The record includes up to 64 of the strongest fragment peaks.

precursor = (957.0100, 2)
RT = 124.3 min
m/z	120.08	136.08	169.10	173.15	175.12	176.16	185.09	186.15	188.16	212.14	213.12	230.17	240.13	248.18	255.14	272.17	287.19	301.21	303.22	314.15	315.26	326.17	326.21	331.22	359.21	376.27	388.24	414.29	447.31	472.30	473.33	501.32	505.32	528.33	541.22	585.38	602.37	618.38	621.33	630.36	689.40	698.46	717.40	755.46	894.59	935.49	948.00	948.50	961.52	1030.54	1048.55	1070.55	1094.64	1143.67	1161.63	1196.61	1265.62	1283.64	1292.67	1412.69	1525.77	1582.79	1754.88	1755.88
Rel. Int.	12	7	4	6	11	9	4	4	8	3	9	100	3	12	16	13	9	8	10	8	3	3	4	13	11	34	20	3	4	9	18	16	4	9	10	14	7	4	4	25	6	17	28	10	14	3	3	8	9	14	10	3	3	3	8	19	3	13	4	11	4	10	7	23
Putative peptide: (tmt)-TGIESPFSLMTTFPR
Reliability: very high
Other possibilities: none in contention
Modified residues: a TMT 6/10/11-plex tag on the N-terminus; Monoisotopic mass: 1911.9967 Da; Explained intensity: 58%; Bond coverage: 11 of 14; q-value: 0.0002; Residues the ladder does not order: P6-F7, T11-F13
Identified fragments: 120.08 is F immonium | 175.12 is y1 | 185.09 is internal SP | 230.17 is tag ion | 255.14 is y2-NH3 | 272.17 is y2 | 303.22 is a1 | 331.22 is b1 | 388.24 is b2 | 473.33 is a3 | 501.32 is b3 | 602.37 is a4 | 621.33 is y5 | 630.36 is b4 | 689.40 is a5 | 717.40 is b5 | 948.00 is precursor-H2O 2+ | 961.52 is b7 | 1030.54 is b8-H2O | 1048.55 is b8 | 1161.63 is b9 | 1196.61 is y10 | 1265.62 is y11-H2O | 1283.64 is y11 | 1292.67 is b10 | 1412.69 is y12 | 1525.77 is y13 | 1582.79 is y14

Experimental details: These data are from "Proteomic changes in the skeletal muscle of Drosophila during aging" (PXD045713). Sample organism: Drosophila melanogaster. Recorded for this sample: run type: fraction series; strain: w1118; material: thorax (skeletal muscle), male; mixed conditions: age 1 week and 8 weeks; fraction: 9. Digestion enzyme: trypsin. Data were collected with HCD fragmentation on Orbitrap Fusion.